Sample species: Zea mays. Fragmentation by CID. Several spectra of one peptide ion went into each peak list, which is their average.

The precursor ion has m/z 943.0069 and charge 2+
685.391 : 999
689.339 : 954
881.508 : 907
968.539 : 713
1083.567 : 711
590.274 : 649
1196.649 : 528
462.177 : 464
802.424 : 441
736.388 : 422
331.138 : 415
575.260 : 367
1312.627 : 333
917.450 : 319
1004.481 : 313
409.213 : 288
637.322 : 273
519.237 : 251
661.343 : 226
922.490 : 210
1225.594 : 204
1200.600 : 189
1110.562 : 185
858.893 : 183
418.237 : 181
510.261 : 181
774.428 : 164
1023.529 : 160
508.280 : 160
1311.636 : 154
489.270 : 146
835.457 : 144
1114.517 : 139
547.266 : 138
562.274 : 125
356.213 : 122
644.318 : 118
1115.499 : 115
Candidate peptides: {"FLEEAVLDSPVPVAGVSR": "99%"}
Theoretical neutral mass: 1883.9993 Da
Matched intensity: 62%
Cleavages seen: 9 of 17
What each peak is: y4 (418.237), y5 (489.270), b4 (519.237), a5 (562.274), b5 (590.274), a6 (661.343), y7 (685.391), b6 (689.339), a7 (774.428), b7 (802.424), y9 (881.508), b8 (917.450), y10 (968.539), b9 (1004.481), y11 (1083.567), y12 (1196.649), b11 (1200.600)